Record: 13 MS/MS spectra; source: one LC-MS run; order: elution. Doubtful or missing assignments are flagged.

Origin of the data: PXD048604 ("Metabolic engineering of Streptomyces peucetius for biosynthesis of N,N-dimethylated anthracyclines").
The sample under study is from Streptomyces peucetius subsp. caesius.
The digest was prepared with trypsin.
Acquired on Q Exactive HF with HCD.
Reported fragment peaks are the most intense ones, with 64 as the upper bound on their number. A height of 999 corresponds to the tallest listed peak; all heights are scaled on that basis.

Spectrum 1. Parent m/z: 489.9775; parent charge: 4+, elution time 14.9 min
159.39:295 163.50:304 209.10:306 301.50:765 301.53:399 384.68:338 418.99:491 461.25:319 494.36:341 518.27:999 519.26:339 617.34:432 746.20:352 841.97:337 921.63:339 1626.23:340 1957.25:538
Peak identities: 209.10 is b2 | 461.25 is y5 | 518.27 is y6 | 617.34 is y7
Interpretation: AHM(+15.99)EEDTGKSTHVGGATGR (60%)

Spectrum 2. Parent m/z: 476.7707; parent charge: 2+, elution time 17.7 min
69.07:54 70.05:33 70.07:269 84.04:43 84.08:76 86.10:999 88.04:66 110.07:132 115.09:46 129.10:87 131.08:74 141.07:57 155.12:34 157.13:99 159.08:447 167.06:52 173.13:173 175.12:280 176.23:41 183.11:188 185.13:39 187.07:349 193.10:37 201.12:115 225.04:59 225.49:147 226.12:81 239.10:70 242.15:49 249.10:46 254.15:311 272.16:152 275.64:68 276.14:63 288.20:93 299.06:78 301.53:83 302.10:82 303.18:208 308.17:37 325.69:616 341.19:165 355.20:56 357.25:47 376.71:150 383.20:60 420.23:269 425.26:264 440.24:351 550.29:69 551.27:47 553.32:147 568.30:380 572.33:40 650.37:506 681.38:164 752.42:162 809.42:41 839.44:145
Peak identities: 86.10 is imm L/I | 110.07 is imm H | 157.13 is LA-CO internal | 173.13 is a2 | 175.12 is y1 | 183.11 is b2-H2O | 185.13 is LA internal | 201.12 is b2 | 242.15 is AGI internal | 254.15 is b3-H2O | 272.16 is b3 | 303.18 is y3 | 308.17 is GIH internal | 325.69 is b7^2+ | 341.19 is y7^2+ | 376.71 is y8^2+ | 440.24 is y4 | 553.32 is y5 | 650.37 is b7 | 681.38 is y7 | 752.42 is y8
Interpretation: SLAAGIHGAR (85%) or LSAAGIHGAR (10%)
Elemental formula: C40H69N15O12; Mass error: +1.9 ppm

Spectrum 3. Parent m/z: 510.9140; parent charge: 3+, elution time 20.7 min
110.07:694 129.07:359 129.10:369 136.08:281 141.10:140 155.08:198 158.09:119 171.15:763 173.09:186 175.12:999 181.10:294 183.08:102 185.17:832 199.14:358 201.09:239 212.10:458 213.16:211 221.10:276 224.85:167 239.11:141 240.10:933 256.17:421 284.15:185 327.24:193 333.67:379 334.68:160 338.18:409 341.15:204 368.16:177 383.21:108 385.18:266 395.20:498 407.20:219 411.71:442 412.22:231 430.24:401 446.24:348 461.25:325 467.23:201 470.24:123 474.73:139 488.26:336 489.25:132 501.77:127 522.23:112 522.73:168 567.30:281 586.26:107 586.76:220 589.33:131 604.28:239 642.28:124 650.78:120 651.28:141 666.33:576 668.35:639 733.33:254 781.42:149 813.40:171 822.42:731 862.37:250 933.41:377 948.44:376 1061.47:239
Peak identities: 110.07 is imm H | 136.08 is imm Y | 158.09 is y1-NH3 | 175.12 is y1 | 185.17 is a2 | 213.16 is b2 | 338.18 is y2 | 467.23 is y3 | 522.23 is y8-H2O^2+ | 522.73 is y8-NH3^2+ | 586.76 is y9-NH3^2+ | 604.28 is y4 | 650.78 is y10-H2O^2+ | 651.28 is y10-NH3^2+ | 733.33 is y5 | 862.37 is y6 | 933.41 is y7 | 1061.47 is y8
Interpretation: IVEQQAEEHEYR (99%)
Elemental formula: C65H99N19O24; Mass error: +6.0 ppm

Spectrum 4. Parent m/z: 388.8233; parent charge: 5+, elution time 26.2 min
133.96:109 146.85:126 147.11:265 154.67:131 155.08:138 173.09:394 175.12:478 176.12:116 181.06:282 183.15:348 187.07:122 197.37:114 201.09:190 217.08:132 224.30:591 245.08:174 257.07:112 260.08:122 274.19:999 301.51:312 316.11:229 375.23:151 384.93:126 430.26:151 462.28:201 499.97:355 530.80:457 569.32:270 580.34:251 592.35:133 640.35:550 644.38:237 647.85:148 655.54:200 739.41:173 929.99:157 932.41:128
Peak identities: 147.11 is y1 | 173.09 is a2 | 201.09 is b2 | 462.28 is y9^2+ | 499.97 is y14^3+ | 530.80 is y10^2+ | 580.34 is y11^2+ | 644.38 is y12^2+
Interpretation: AEQNPLKVHNLRPAPGAK (90%)
Elemental formula: C85H142N28O24; Mass error: +2.5 ppm

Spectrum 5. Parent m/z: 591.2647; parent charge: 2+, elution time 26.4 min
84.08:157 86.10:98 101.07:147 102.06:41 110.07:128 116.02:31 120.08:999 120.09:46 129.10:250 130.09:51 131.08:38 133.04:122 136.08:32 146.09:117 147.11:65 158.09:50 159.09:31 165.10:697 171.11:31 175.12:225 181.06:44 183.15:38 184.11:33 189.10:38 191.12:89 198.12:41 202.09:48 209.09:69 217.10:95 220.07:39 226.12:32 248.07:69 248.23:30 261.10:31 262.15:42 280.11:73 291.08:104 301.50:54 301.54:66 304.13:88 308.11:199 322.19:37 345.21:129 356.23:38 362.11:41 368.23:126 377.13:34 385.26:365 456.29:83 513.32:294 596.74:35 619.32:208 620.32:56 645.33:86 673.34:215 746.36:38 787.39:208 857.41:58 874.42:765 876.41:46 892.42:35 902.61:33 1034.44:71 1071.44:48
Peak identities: 86.10 is imm L/I | 120.08 is imm F | 133.04 is imm C(cam) | 158.09 is y1-NH3 | 175.12 is y1 | 220.07 is C(+57.02)S-CO internal | 226.12 is GAP internal | 248.07 is C(+57.02)S internal | 280.11 is a2 | 308.11 is b2 | 362.11 is C(+57.02)SN internal | 368.23 is y3-NH3 | 377.13 is b3-H2O | 385.26 is y3 | 456.29 is y4 | 513.32 is y5 | 673.34 is y6 | 787.39 is y7 | 857.41 is y8-NH3 | 874.42 is y8 | 1034.44 is y9
Interpretation: FC(+57.02)SNC(+57.02)GAPLR (99%)
Elemental formula: C48H76N16O15S2; Mass error: +2.6 ppm; Taxon: Streptomyces peucetius

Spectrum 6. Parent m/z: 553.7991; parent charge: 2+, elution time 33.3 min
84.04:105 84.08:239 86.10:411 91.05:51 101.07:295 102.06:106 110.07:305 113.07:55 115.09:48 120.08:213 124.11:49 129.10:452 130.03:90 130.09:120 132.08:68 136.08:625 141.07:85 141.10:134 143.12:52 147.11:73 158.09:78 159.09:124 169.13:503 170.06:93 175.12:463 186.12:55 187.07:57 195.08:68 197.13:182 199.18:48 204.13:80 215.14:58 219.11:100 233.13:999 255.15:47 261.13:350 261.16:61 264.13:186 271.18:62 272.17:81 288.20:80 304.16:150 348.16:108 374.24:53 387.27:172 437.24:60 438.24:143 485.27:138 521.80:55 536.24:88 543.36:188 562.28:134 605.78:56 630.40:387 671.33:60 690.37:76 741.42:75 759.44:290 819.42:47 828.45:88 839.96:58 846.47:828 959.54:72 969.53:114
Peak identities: 84.04 is imm E-H2O | 86.10 is imm L/I | 102.06 is imm E | 158.09 is y1-NH3 | 175.12 is y1 | 197.13 is b2-CH4SO | 233.13 is a2 | 261.13 is b2 | 271.18 is y2-NH3 | 288.20 is y2 | 348.16 is b3 | 387.27 is y3 | 521.80 is precursor-CH4SO^2+ | 543.36 is y5 | 630.40 is y6 | 741.42 is y7-H2O | 759.44 is y7 | 846.47 is y8
Interpretation: M(+15.99)LSESGVVLR (99%)
Elemental formula: C46H83N13O16S; Mass error: +3.2 ppm; Taxon: Streptomyces peucetius

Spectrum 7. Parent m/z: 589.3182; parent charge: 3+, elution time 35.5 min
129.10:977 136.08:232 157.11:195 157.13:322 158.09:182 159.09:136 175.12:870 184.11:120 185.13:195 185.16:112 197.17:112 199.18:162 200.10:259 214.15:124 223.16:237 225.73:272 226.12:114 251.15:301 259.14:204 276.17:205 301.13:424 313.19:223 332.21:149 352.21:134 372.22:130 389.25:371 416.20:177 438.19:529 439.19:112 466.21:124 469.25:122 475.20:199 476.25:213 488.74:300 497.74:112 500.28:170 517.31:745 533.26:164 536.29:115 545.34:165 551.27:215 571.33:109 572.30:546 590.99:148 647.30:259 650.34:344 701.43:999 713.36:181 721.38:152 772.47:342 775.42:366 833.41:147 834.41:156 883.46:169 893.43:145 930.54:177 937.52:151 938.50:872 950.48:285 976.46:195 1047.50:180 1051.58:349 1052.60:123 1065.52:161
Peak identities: 136.08 is imm Y | 157.11 is y1-H2O | 157.13 is AI-CO internal | 158.09 is y1-NH3 | 175.12 is y1 | 185.13 is AI internal | 200.10 is AQ internal | 223.16 is HI-CO internal | 251.15 is HI internal | 259.14 is y2-NH3 | 276.17 is y2 | 301.13 is b2 | 313.19 is IAQ internal | 372.22 is y3-NH3 | 389.25 is y3 | 438.19 is b3 | 488.74 is b9-H2O^2+ | 497.74 is b9^2+ | 500.28 is y4-NH3 | 517.31 is y4 | 533.26 is b10^2+ | 551.27 is b4 | 571.33 is y5-NH3 | 650.34 is b5 | 701.43 is y6 | 721.38 is b6 | 772.47 is y7 | 893.43 is b8 | 930.54 is y9 | 976.46 is b9-H2O | 1047.50 is b10-H2O | 1065.52 is b10
Interpretation: YHHIVADGTAIAQITR (99%)
Elemental formula: C78H124N24O23; Mass error: +3.2 ppm

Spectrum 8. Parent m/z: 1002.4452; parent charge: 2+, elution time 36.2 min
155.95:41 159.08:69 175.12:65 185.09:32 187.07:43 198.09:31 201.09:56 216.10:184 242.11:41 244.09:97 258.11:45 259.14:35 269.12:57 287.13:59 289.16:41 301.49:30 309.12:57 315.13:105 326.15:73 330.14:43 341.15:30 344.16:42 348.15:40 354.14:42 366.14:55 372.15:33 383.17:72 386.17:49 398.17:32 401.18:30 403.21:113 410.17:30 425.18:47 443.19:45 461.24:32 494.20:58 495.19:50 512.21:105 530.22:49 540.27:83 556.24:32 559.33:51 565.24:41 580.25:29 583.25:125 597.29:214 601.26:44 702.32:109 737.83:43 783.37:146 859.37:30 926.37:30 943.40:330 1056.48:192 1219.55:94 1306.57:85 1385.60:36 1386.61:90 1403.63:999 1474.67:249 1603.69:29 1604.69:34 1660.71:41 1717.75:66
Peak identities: 159.08 is b2 | 175.12 is y1 | 185.09 is PS internal | 187.07 is GE internal | 198.09 is b3-H2O | 201.09 is EA internal | 216.10 is b3 | 244.09 is GGE internal | 258.11 is GEA internal | 259.14 is a4 | 269.12 is b4-H2O | 287.13 is b4 | 289.16 is y2 | 315.13 is AGGE internal | 326.15 is b5-H2O | 330.14 is PSY-H2O internal | 344.16 is b5 | 348.15 is PSY internal | 383.17 is b6-H2O | 386.17 is y3-NH3 | 401.18 is b6 | 403.21 is y3 | 461.24 is PSYI internal | 512.21 is b7-H2O | 530.22 is b7 | 540.27 is y4 | 580.25 is y5-NH3 | 583.25 is b8-H2O | 597.29 is y5 | 601.26 is b8 | 702.32 is y11^2+ | 737.83 is y12^2+ | 783.37 is y6 | 859.37 is y15^2+ | 926.37 is y7-NH3 | 943.40 is y7 | 1056.48 is y8 | 1219.55 is y9 | 1306.57 is y10 | 1385.60 is y11-H2O | 1386.61 is y11-NH3 | 1403.63 is y11 | 1474.67 is y12 | 1603.69 is y13 | 1604.69 is y13 isotope | 1660.71 is y14 | 1717.75 is y15
Interpretation: SAGAGGEAPSYIC(+57.02)WGHNNR (99%)
Elemental formula: C84H122N28O28S; Mass error: +2.7 ppm; Taxon: Streptomyces peucetius

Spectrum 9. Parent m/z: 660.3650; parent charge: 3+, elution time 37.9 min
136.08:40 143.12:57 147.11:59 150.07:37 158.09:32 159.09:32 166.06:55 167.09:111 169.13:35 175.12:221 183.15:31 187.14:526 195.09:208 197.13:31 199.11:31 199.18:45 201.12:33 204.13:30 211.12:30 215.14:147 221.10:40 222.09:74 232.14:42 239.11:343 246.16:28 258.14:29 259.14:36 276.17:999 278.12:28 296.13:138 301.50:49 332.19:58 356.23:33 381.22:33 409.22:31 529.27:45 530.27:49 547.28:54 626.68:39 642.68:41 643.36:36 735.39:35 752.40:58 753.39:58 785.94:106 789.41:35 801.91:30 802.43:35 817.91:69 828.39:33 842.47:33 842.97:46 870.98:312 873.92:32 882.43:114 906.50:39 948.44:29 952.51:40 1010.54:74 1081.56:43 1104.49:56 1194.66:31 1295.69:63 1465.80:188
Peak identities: 158.09 is y1-NH3 | 167.09 is HG-CO internal | 169.13 is VP-CO internal | 175.12 is y1 | 187.14 is LT-CO internal | 195.09 is HG internal | 197.13 is VP internal | 201.12 is TV internal | 211.12 is a2 | 215.14 is LT internal | 221.10 is b2-H2O | 239.11 is b2 | 259.14 is y2-NH3 | 276.17 is y2 | 278.12 is b3-H2O | 296.13 is b3 | 381.22 is a4 | 409.22 is b4 | 626.68 is y17^3+ | 752.40 is b7 | 785.94 is y14^2+ | 842.47 is y15^2+ | 842.97 is y15^2+ isotope | 870.98 is y16^2+ | 952.51 is b9 | 1010.54 is y9-NH3
Interpretation: THGLTIETVPIRGNVDTR (90%)
Elemental formula: C84H143N27O28; Mass error: +6.9 ppm

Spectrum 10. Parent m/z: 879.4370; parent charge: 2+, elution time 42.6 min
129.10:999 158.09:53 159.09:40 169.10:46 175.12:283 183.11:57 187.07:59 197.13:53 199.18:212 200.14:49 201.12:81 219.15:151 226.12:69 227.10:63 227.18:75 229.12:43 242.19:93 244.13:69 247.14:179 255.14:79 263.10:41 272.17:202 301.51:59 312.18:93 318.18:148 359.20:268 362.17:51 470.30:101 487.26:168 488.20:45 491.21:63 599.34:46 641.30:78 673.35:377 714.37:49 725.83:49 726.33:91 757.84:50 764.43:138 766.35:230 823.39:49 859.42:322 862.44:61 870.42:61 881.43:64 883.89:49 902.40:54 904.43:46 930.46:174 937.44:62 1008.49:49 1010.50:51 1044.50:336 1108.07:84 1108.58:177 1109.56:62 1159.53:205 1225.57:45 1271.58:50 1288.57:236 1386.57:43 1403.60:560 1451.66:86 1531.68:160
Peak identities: 158.09 is y1-NH3 | 159.09 is imm W | 175.12 is y1 | 199.18 is a2 | 227.18 is b2 | 242.19 is LK internal | 244.13 is KD internal | 255.14 is y2-NH3 | 272.17 is y2 | 359.20 is y3 | 487.26 is y4 | 488.20 is KDED internal | 599.34 is b5 | 673.35 is y5 | 714.37 is b6 | 757.84 is y12-NH3^2+ | 766.35 is y12^2+ | 859.42 is y6 | 870.42 is precursor-H2O^2+ | 881.43 is b8-H2O | 930.46 is y7 | 1044.50 is y8 | 1159.53 is y9 | 1288.57 is y10 | 1386.57 is y11-NH3 | 1403.60 is y11 | 1531.68 is y12
Interpretation: LLKDEDNAWWQSPR (99%)
Elemental formula: C79H116N22O24; Mass error: +3.5 ppm; Taxon: Streptomyces peucetius

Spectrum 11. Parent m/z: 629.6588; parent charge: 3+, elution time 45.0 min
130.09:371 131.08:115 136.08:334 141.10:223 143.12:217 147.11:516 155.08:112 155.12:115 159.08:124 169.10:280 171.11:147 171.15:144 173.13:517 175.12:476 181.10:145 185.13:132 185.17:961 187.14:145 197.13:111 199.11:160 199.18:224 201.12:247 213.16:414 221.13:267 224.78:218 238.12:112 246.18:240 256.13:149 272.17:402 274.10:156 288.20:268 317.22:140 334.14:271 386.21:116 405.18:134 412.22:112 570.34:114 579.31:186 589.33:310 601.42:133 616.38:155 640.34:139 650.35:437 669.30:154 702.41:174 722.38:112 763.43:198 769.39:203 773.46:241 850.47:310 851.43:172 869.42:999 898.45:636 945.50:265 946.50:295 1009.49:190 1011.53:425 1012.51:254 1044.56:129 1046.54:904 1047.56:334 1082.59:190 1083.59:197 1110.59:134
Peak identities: 130.09 is y1-NH3 | 147.11 is y1 | 173.13 is a2 | 201.12 is b2 | 238.12 is PAS-H2O internal | 246.18 is y2 | 256.13 is PAS internal | 317.22 is y3 | 334.14 is AFD internal | 405.18 is AFDA internal | 579.31 is y5 | 640.34 is b6 | 650.35 is y6 | 763.43 is y7 | 850.47 is y8 | 869.42 is b9
Interpretation: TVRGPEGGDPASIAFDAVK (99%)
Elemental formula: C82H131N23O28; Mass error: +0.6 ppm

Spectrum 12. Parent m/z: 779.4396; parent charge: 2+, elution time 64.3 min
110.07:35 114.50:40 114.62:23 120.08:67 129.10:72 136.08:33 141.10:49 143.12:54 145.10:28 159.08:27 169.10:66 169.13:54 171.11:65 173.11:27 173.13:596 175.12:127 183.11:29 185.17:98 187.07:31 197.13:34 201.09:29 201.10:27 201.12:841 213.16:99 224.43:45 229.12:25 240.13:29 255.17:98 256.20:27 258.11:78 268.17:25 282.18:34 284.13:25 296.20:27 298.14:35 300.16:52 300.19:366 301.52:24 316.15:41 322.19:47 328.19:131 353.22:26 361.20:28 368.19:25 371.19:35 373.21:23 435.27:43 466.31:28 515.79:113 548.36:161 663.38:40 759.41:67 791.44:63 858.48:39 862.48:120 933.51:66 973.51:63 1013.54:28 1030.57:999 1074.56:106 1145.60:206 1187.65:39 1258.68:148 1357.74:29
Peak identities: 120.08 is imm F | 141.10 is PA-CO internal | 169.10 is PA internal | 173.13 is a2 | 175.12 is y1 | 183.11 is b2-H2O | 185.17 is LV-CO internal | 201.12 is b2 | 213.16 is LV internal | 229.12 is LD internal | 240.13 is PAA internal | 282.18 is b3-H2O | 284.13 is DPA internal | 300.19 is b3 | 322.19 is y2 | 328.19 is VLD internal | 368.19 is PAAQ internal | 435.27 is y3 | 515.79 is y9^2+ | 548.36 is y4 | 663.38 is y5 | 791.44 is y6 | 862.48 is y7 | 933.51 is y8 | 1013.54 is y9-NH3 | 1030.57 is y9 | 1145.60 is y10 | 1258.68 is y11 | 1357.74 is y12
Interpretation: SLVLDPAAQDLLFR (99%)
Elemental formula: C71H116N18O21; Mass error: +5.4 ppm; Taxon: Streptomyces peucetius

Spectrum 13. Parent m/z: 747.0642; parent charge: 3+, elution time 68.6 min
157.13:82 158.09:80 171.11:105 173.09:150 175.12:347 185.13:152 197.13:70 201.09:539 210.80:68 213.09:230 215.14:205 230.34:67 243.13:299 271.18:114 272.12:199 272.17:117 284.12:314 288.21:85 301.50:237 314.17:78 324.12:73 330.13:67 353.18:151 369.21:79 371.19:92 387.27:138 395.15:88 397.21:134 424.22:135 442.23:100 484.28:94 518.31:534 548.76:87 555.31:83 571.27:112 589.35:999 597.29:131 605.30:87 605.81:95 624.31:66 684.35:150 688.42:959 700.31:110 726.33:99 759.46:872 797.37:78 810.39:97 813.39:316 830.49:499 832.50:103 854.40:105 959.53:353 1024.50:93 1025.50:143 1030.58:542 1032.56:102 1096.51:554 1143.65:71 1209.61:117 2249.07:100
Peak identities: 157.13 is AI-CO internal | 158.09 is y1-NH3 | 171.11 is LG internal | 173.09 is AE-CO internal | 175.12 is y1 | 185.13 is AI internal | 201.09 is AE internal | 213.09 is PD internal | 215.14 is a2 | 243.13 is b2 | 271.18 is y2-NH3 | 272.12 is AAE internal | 284.12 is PDA internal | 288.21 is y2 | 314.17 is IAE internal | 330.13 is AEE internal | 371.19 is ELGA internal | 387.27 is y3 | 397.21 is PDAI internal | 484.28 is b5 | 518.31 is y4 | 555.31 is b6 | 589.35 is y5 | 597.29 is PDAIAE internal | 684.35 is b7 | 688.42 is y6 | 759.46 is y7 | 813.39 is b8 | 830.49 is y8 | 959.53 is y9 | 1025.50 is b10 | 1030.58 is y10 | 1096.51 is b11 | 1143.65 is y11 | 1209.61 is b12
Interpretation: IELGAAEEPDAIAEAAVAMVLR (99%)
Elemental formula: C97H163N25O33S; Mass error: +6.3 ppm